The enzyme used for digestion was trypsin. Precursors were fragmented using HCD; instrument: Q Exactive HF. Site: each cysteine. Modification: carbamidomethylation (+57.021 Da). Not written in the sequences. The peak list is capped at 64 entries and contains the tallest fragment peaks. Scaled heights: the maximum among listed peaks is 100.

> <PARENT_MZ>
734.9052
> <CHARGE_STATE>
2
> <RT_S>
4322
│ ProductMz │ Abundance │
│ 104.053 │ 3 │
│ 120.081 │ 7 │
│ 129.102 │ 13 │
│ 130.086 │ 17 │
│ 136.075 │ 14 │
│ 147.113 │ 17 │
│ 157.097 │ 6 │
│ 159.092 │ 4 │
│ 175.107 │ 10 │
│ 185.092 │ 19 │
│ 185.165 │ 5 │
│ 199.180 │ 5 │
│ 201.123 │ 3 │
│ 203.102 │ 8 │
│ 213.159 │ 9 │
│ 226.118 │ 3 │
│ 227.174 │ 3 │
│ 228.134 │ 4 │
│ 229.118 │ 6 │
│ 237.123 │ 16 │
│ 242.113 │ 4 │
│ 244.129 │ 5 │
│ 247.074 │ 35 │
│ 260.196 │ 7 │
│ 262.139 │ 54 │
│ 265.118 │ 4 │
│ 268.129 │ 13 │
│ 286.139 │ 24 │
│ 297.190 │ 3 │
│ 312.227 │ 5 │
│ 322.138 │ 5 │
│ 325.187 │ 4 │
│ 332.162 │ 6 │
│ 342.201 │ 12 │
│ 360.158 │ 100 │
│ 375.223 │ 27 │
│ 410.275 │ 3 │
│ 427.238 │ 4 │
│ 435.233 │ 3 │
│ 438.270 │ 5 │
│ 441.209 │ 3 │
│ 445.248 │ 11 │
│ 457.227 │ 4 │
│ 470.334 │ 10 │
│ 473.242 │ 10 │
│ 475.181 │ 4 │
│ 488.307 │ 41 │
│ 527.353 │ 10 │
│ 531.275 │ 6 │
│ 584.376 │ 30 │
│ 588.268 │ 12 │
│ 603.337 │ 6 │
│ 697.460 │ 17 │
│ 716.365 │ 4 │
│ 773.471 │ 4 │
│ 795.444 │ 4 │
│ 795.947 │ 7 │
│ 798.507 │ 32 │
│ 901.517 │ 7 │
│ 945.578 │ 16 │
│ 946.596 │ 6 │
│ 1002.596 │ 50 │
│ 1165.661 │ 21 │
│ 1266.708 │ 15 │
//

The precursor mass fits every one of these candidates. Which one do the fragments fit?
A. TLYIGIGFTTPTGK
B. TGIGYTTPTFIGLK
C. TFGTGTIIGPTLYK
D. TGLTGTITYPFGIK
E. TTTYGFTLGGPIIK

Select E (TTTYGFTLGGPIIK).

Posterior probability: 99%
Annotation:
120.081 → imm(F)
129.102 → y1-H2O
130.086 → y1-NH3
136.075 → imm(Y)
147.113 → y1
175.107 → a2
185.092 → b2-H2O
203.102 → b2
228.134 → int. LGG
260.196 → y2
286.139 → b3-H2O
322.138 → int. TYG
325.187 → int. LGGP
470.334 → y4
527.353 → y5
584.376 → y6
697.460 → y7
798.507 → y8
945.578 → y9
1002.596 → y10
1165.661 → y11
1266.708 → y12